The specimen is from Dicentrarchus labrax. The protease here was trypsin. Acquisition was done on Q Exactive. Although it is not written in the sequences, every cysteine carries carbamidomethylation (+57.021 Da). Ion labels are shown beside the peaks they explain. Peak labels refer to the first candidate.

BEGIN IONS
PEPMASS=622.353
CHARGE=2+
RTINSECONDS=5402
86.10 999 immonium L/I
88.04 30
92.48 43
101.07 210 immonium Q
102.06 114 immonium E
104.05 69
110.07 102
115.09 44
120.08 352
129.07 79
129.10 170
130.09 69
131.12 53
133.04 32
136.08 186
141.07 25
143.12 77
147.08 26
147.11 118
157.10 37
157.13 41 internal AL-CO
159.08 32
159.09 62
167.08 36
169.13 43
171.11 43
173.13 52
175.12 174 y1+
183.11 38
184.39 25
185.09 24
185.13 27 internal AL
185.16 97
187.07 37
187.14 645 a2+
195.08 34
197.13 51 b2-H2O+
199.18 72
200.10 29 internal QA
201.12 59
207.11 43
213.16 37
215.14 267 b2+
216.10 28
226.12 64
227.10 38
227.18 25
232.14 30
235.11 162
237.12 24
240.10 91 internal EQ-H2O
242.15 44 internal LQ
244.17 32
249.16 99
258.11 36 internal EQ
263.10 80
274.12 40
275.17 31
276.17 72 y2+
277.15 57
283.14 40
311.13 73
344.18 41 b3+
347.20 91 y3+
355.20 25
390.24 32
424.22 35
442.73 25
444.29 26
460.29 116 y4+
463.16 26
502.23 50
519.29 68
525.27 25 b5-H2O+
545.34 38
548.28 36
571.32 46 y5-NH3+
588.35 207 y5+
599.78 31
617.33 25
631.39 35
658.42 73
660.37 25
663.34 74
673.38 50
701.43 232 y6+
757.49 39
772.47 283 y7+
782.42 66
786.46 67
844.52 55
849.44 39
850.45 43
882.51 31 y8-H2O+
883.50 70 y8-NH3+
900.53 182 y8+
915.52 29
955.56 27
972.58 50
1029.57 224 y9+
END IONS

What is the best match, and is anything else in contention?
TLEQALQLATR - 99%

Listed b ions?
b2 and b3.

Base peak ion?
That's immonium L/I at m/z 86.10, in other words the immonium ion of leucine or isoleucine.

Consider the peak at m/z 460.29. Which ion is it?
Assignment for m/z 460.29: y4+, i.e. the last 4 residues (LATR), charge 1+.